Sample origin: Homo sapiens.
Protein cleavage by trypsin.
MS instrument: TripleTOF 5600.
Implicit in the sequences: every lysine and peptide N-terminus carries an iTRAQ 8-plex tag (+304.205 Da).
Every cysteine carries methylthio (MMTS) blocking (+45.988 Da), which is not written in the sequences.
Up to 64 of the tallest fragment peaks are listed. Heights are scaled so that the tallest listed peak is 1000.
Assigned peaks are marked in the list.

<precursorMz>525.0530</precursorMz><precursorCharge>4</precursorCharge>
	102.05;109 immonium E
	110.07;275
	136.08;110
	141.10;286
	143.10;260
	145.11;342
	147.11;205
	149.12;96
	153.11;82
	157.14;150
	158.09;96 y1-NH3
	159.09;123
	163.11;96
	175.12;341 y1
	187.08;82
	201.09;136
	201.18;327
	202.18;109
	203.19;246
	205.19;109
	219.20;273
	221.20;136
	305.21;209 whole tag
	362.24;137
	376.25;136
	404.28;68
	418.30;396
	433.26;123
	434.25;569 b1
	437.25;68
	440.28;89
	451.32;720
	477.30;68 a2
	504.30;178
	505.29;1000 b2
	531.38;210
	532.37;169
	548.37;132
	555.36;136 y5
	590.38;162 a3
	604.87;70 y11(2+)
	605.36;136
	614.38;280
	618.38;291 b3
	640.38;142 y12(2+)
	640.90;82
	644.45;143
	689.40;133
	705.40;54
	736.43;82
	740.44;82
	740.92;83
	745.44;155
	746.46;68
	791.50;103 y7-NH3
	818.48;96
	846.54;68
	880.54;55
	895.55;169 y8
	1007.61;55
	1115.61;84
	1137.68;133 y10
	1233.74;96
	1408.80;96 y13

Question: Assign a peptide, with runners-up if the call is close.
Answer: EALAEAALESPRPALVR [99%]

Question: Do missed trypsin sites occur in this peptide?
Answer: No missed sites.

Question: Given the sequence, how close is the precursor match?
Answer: Error in ppm: -3.2 (calculated m/z 525.0547).

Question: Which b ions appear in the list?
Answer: b1, b2 and b3.